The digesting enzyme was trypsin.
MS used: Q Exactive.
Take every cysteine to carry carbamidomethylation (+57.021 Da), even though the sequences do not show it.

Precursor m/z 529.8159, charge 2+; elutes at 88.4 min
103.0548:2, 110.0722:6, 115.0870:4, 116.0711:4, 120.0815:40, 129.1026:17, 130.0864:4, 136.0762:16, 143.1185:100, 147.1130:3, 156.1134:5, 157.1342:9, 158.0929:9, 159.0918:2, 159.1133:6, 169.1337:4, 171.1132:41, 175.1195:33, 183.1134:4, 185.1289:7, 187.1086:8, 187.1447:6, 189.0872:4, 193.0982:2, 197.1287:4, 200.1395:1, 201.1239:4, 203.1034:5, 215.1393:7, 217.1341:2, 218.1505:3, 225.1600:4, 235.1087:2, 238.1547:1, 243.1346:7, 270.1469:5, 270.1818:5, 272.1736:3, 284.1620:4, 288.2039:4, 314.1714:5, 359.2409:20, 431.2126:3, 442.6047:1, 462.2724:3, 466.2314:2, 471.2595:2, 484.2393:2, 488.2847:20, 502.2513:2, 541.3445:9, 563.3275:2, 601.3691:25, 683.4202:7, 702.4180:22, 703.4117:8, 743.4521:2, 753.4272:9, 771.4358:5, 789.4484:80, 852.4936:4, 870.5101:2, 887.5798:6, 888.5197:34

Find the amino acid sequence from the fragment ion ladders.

Precursor at m/z 529.8159 and 2+, hence neutral mass 1057.617 Da.

y ladder as read from the C-terminus, with water plus a proton (19.018) as the base:
y1 175.1195: +156.1017 = R
y2 288.2039: +113.0844 = L/I
y3 359.2409: +71.0370 = A
y4 488.2847: +129.0438 = E
y5 601.3691: +113.0844 = L/I
y6 702.4180: +101.0489 = T
y7 789.4484: +87.0304 = S
y8 888.5197: +99.0713 = V
Between the last y ion and the whole peptide (MH+): 170.10 = a gap that fits A + V, or G + L/I (order open)

The b ladder begins at 1.007 (a proton) and is read from the N-terminus:
b2 171.1132: +170.1059 = a gap that fits A + V, or G + L/I (order open)
b3 270.1818: +99.0686 = V

These steps get as far as [170.1059]VSTLEALR, leaving the gaps open. L is written for L/I.

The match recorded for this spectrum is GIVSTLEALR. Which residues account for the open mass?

GI accounts for the 170.1059 gap (calc. 170.106).
The whole peptide comes to 1057.613 Da, against 1057.617 measured.

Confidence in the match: almost certain
Ions assigned:
m/z 143.1185: a2
m/z 157.1342: int AL-CO
m/z 158.0929: y1-NH3
m/z 159.1133: int VS-CO
m/z 171.1132: b2
m/z 175.1195: y1
m/z 185.1289: int AL
m/z 187.1086: int VS
m/z 187.1447: int TL-CO
m/z 189.0872: int ST
m/z 197.1287: int TL-H2O
m/z 215.1393: int TL
m/z 243.1346: int LE
m/z 270.1818: b3
m/z 288.2039: y2
m/z 314.1714: int LEA
m/z 359.2409: y3
m/z 431.2126: int STLE
m/z 471.2595: y4-NH3
m/z 488.2847: y4
m/z 601.3691: y5
m/z 702.4180: y6
m/z 789.4484: y7
m/z 870.5101: y8-H2O
m/z 888.5197: y8